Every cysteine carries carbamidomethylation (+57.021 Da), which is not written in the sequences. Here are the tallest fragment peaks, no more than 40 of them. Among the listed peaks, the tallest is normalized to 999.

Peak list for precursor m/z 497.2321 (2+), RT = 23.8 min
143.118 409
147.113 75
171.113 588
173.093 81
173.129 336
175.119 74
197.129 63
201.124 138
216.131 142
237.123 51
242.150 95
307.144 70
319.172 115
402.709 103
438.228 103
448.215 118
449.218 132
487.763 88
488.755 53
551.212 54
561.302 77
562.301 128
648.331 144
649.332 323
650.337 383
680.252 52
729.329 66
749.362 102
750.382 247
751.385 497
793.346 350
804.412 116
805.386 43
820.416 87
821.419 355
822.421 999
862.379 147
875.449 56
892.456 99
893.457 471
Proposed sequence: TVLEDECK [high]
Modified residues: only the fixed ones; Molecular formula: C40H68N10O17S; Calculated mass: 992.4485 Da; Mass error: +1.2 ppm; Intensity explained: 14%; Bonds covered: 5 of 7; From protein: Transport and Golgi organization protein 1 homolog (MIA3, Q0VC16); Position in protein: 1504-1511; Precursor neutral mass: 992.450 Da
Assignments:
y(1)	147.113
a(2)	173.129
b(2)	201.124
y(2)	307.144
y(4)	551.212
y(5)	680.252
y(6)	793.346
Another precursor seems to contribute: VAATSIEGSR, 2+, precursor 495.76. Ions: b(2) 171.113, y(1) 175.119, b(3) 242.150, y(3) 319.172, y(4) 448.215, y(5) 561.302, y(6) 648.331, y(8) 820.416

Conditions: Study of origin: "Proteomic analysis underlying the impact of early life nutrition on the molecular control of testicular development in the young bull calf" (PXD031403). Source species: Bos taurus. Sample conditions: material: testes parenchyma. The digesting enzyme was trypsin. Spectra from Q Exactive, fragmentation method HCD.